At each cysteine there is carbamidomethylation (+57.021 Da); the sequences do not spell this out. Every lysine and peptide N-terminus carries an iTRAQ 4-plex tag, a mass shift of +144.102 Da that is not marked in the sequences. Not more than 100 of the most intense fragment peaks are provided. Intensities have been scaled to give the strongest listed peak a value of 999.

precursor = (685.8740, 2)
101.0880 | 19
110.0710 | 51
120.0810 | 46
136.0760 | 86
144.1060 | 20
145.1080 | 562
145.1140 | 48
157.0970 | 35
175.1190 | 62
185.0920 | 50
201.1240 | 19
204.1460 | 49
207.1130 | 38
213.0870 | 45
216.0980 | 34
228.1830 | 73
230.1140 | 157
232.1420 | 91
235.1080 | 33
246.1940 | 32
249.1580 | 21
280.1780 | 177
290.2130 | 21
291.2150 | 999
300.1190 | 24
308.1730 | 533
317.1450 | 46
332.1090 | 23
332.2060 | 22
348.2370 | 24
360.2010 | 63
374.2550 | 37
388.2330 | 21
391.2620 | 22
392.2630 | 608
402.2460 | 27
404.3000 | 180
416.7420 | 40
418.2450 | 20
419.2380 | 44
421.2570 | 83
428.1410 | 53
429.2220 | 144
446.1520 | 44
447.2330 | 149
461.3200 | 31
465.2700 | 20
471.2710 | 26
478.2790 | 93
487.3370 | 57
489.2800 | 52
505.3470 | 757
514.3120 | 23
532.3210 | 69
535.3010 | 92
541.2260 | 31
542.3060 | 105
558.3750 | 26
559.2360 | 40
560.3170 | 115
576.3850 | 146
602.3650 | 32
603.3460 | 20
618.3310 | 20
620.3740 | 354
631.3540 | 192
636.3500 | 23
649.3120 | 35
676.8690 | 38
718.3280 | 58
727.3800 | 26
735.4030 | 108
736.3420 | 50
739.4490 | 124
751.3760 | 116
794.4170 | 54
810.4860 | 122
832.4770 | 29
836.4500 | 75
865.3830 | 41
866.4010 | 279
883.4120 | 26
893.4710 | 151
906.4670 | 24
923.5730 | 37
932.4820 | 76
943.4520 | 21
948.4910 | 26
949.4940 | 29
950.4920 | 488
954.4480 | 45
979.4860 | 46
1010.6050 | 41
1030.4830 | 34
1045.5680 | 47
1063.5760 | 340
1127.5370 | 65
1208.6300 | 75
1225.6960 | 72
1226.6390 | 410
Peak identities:
  291.22 y_1 +K
  392.26 y_2 +T
  505.35 y_3 +L
  620.37 y_4 +D
  735.40 y_5 +D
  836.45 y_6 +T
  893.47 y_7 +G
  950.49 y_8 +G
  1063.58 y_9 +L
  308.17 b_1 +Y
  421.26 b_2 +L
  478.28 b_3 +G
  535.30 b_4 +G
  636.35 b_5 +T
  751.38 b_6 +D
  866.40 b_7 +D
  979.49 b_8 +L
  374.26 y_2-18
  487.34 y_3-18
  602.37 y_4-18
  603.35 y_4-17
  932.48 y_8-18
  1045.57 y_9-18
  618.33 b_5-18
  280.18 a_1
  676.87 p-18^2
  216.10 internal GGT
  332.11 internal TDD
  136.08 imm Y
  145.11 cleaved tag
Proposed peptides:
1. YLGGTDDLTK	firm
Mods: only the fixed ones
Formula: C55[13C]6H99N13[15N]2O20
Calculated monoisotopic mass: 1369.7333 Da
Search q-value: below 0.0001
Measured neutral mass: 1369.733 Da
Residues the ladder does not order: none

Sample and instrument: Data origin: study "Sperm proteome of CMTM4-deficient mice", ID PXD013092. Organism: Mus musculus. Conditions of this sample: material: sperm; itraq mix: Cmtm4 knockout and wild type. Protein digestion was performed with trypsin. Source instrument: Q Exactive.